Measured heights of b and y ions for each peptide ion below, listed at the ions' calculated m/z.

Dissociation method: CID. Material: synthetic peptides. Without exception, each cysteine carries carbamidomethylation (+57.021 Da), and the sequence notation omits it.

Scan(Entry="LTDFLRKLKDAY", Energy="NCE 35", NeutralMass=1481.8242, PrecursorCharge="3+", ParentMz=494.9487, msms=[(634.854, 100, "y10++"), (685.377, 71, "y11++"), (577.340, 10, "y9++"), (651.382, 6, "b11++"), (215.139, 5, "b2"), (503.806, 2, "y8++"), (615.864, 2, "b10++"), (182.081, 1, "y1"), (609.324, 1, "y5"), (477.234, 1, "b4"), (447.264, 1, "y7++"), (330.166, 1, "b3"), (558.350, 1, "b9++"), (737.419, 1, "y6"), (437.761, 1, "b7++"), (253.118, 1, "y2"), (373.713, 1, "b6++"), (874.515, 1, "b7"), (746.420, 1, "b6"), (368.145, 1, "y3"), (590.318, 1, "b5"), (369.213, 1, "y6++"), (893.520, 1, "y7"), (987.599, 1, "b8"), (1006.604, 1, "y8"), (305.166, 1, "y5++"), (1153.673, 1, "y9")])

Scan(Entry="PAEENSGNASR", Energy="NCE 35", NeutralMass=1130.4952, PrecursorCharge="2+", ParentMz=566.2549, msms=[(705.327, 100, "y7"), (963.413, 83, "y9"), (517.729, 61, "y10++"), (541.225, 60, "b5"), (834.370, 59, "y8"), (504.252, 56, "y5"), (591.284, 48, "y6"), (1034.450, 42, "y10"), (427.182, 32, "b4"), (262.151, 30, "y2"), (333.188, 30, "y3"), (447.231, 27, "y4"), (169.097, 24, "b2"), (685.279, 16, "b7"), (957.391, 14, "b10"), (628.257, 13, "b6"), (298.140, 12, "b3"), (870.359, 10, "b9"), (175.119, 8, "y1"), (353.167, 3, "y7++")])

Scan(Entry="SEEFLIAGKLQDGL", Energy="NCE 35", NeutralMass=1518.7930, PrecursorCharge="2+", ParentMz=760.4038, msms=[(730.409, 100, "y7"), (801.446, 87, "y8"), (719.361, 47, "b6"), (790.398, 45, "b7"), (914.531, 42, "y9"), (1216.657, 39, "b11"), (666.346, 34, "b12++"), (694.856, 32, "b13++"), (606.277, 25, "b5"), (1088.599, 23, "b10"), (673.388, 16, "y6"), (975.515, 15, "b9"), (545.293, 13, "y5"), (847.420, 13, "b8"), (1027.615, 11, "y10"), (493.193, 7, "b4"), (304.150, 7, "y3"), (432.209, 7, "y4"), (608.832, 5, "b11++"), (346.124, 4, "b3"), (652.366, 4, "y12++"), (1174.683, 4, "y11"), (1331.684, 3, "b12"), (1388.706, 1, "b13"), (1303.726, 1, "y12"), (544.803, 1, "b10++"), (488.261, 1, "b9++"), (514.311, 1, "y10++"), (217.082, 1, "b2"), (401.227, 1, "y8++")])

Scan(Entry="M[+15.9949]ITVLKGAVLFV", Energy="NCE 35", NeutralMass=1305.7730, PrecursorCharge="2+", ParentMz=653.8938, msms=[(595.354, 100, "b11++"), (1042.633, 48, "b10"), (929.549, 29, "b9"), (574.327, 17, "b5"), (265.155, 16, "y2"), (1046.661, 16, "y10"), (521.820, 14, "b10++"), (846.545, 11, "y8"), (378.239, 8, "y3"), (605.366, 8, "y6"), (261.127, 8, "b2"), (733.461, 7, "y7"), (830.480, 7, "b8"), (945.613, 7, "y9"), (580.376, 5, "y11++"), (461.243, 4, "b4"), (1189.701, 4, "b11"), (477.307, 4, "y4"), (702.422, 3, "b6"), (362.174, 3, "b3"), (465.278, 2, "b9++"), (548.344, 2, "y5"), (367.234, 1, "y7++"), (473.310, 1, "y9++"), (380.225, 1, "b7++"), (759.443, 1, "b7")])

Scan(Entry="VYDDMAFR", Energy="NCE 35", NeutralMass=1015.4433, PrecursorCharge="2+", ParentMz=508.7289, msms=[(754.319, 100, "y6"), (263.139, 24, "b2"), (639.292, 12, "y5"), (393.224, 10, "y3"), (917.382, 10, "y7"), (378.166, 8, "b3"), (322.187, 7, "y2"), (524.265, 6, "y4"), (624.233, 5, "b5"), (493.193, 4, "b4"), (459.195, 4, "y7++"), (695.271, 4, "b6"), (842.339, 2, "b7"), (175.119, 2, "y1"), (377.663, 1, "y6++"), (320.150, 1, "y5++")])

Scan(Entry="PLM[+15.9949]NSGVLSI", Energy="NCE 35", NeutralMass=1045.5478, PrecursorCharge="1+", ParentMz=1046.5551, msms=[(828.428, 100, "b8"), (715.344, 63, "b7"), (915.460, 58, "b9"), (472.222, 26, "b4"), (559.254, 22, "b5"), (358.180, 22, "b3"), (616.276, 14, "b6"), (836.418, 11, "y8"), (488.308, 7, "y5"), (689.383, 6, "y7"), (949.502, 2, "y9"), (575.340, 1, "y6"), (332.218, 1, "y3"), (431.286, 1, "y4")])

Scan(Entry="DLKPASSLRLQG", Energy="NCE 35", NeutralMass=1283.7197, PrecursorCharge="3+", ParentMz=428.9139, msms=[(605.351, 100, "b11++"), (528.812, 73, "y10++"), (484.780, 66, "b9++"), (541.322, 62, "b10++"), (473.283, 39, "y4"), (337.203, 31, "y6++"), (229.118, 26, "b2"), (586.367, 24, "y5"), (612.335, 23, "b6"), (317.182, 22, "y3"), (406.729, 19, "b8++"), (306.671, 12, "b6++"), (699.367, 11, "b7"), (525.303, 11, "b5"), (380.719, 10, "y7++"), (673.399, 10, "y6"), (293.687, 10, "y5++"), (357.213, 7, "b3"), (350.187, 7, "b7++"), (204.098, 5, "y2"), (464.764, 4, "y9++"), (416.238, 4, "y8++"), (263.155, 3, "b5++"), (585.354, 3, "y11++"), (454.266, 1, "b4"), (760.431, 1, "y7"), (237.145, 1, "y4++"), (179.110, 1, "b3++"), (812.451, 1, "b8")])